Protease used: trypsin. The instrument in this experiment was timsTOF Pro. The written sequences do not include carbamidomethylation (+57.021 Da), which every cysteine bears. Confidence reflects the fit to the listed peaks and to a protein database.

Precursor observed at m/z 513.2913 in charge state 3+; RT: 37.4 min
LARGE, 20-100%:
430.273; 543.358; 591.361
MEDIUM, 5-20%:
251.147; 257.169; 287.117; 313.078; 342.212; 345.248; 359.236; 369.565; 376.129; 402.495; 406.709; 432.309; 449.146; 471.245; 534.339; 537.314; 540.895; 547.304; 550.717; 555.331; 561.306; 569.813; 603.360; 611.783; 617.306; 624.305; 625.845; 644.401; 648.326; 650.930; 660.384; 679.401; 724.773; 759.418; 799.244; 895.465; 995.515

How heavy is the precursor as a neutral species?
1536.852 Da, i.e. (m/z − 1.00728) × 3.

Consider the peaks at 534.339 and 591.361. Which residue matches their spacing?
Gap: 57.022 | Match: glycine (G) | Residue mass: 57.021

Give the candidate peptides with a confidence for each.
{"IHILGGSTDTIAALR": "confident"}

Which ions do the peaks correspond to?
b2 (251.15) | y3-NH3 (342.21) | y3 (359.24) | y4 (430.27) | b5 (534.34) | y5 (543.36) | b6 (591.36) | b13²⁺ (625.85) | y6 (644.40) | b7-H2O (660.38) | y7 (759.42) | b10 (995.52)

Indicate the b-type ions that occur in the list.
b2, b5, b6, b10 and b13.

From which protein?
5-dehydro-2-deoxygluconokinase IolC (iolC, A0A0H3C6B4), residues 217 to 231.

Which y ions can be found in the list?
y3, y4, y5, y6 and y7.